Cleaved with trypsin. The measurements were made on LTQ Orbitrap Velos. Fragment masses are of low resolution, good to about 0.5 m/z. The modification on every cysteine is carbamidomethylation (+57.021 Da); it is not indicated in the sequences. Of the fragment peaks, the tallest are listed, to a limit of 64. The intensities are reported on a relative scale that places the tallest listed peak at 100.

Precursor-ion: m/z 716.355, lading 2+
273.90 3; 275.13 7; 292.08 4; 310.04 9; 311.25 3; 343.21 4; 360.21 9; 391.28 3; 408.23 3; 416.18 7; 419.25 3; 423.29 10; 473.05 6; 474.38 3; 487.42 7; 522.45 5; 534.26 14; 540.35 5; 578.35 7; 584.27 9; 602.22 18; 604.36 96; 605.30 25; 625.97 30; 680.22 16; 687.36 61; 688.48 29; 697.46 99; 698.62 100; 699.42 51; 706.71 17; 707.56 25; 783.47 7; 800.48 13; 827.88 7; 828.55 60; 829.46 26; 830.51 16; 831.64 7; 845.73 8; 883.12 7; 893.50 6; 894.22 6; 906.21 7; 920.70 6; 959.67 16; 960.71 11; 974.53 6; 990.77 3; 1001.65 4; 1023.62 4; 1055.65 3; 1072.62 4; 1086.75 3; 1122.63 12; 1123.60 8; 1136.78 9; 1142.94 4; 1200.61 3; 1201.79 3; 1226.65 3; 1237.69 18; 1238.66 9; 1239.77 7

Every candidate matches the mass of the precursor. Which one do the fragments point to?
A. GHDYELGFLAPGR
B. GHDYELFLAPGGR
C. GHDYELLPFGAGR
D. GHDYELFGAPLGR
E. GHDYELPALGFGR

Option C.

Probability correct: 99%
Peaks accounted for: 604.36 = y6; 687.36 = a6 or y12^2+; 828.55 = b7; 829.46 = b7 iso1; 707.56 = p-H2O^2+; 605.30 = y6 iso1; 602.22 = b5; 1237.69 = y11; 959.67 = y9; 830.51 = y8; 1122.63 = y10; 960.71 = y9 iso1; 310.04 = b3; 360.21 = y4; 584.27 = b5-H2O; 1238.66 = y11 iso1; 1123.60 = y10 iso1; 831.64 = y8 iso1; 292.08 = b3-H2O; 1072.62 = b9; 343.21 = y4-NH3; 1200.61 = b11